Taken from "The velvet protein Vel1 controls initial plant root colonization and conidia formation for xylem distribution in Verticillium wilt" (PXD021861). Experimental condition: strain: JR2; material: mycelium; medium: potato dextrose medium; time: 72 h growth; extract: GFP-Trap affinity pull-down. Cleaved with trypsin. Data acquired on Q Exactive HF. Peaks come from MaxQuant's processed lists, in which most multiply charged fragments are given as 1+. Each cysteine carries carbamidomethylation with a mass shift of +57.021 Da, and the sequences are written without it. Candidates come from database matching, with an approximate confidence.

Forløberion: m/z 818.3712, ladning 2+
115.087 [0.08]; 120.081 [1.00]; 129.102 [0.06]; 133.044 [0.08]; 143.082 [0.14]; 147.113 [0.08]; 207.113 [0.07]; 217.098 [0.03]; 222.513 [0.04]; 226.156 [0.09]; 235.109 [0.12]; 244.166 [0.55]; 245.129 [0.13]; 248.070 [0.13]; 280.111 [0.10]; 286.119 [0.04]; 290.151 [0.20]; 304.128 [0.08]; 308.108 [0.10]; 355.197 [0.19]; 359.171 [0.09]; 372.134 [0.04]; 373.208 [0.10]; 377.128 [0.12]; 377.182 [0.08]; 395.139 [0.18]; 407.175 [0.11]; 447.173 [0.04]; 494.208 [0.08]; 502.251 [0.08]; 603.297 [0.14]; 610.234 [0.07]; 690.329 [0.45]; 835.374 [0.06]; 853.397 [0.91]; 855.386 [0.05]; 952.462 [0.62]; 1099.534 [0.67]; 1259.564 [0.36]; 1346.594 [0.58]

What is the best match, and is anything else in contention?
AAFSCFVYSTEEPK - very high

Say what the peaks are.
y(1)+: 147.113
y(2)+: 244.166
y(3)+: 373.208
y(4)+: 502.251
y(5)+: 603.297
y(6)+: 690.329
y(7)+: 853.397
y(8)+: 952.462
y(9)+: 1099.534
y(10)+: 1259.564
y(11)+: 1346.594
b(2)+: 143.082
b(3)+: 290.151
b(4)+: 377.182
y(1)-H2O+: 129.102
y(2)-H2O+: 226.156
y(3)-H2O+: 355.197
b(4)-H2O+: 359.171
a(2)+: 115.087
internal FS-CO: 207.113
internal FS-H2O: 217.098
internal FS: 235.109
internal SC: 248.070
internal CF-CO: 280.111
internal CF: 308.108
internal FSC-H2O: 377.128
internal FSC: 395.139
internal CFV: 407.175
internal STEE: 447.173
internal SCFV: 494.208
F immonium: 120.081
C(cam) immonium: 133.044

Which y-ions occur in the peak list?
y1, y2, y3, y4, y5, y6, y7, y8, y9, y10 and y11.

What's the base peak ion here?
That peak, m/z 120.081, is F immonium: the immonium ion of phenylalanine.

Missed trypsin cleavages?
Zero missed sites.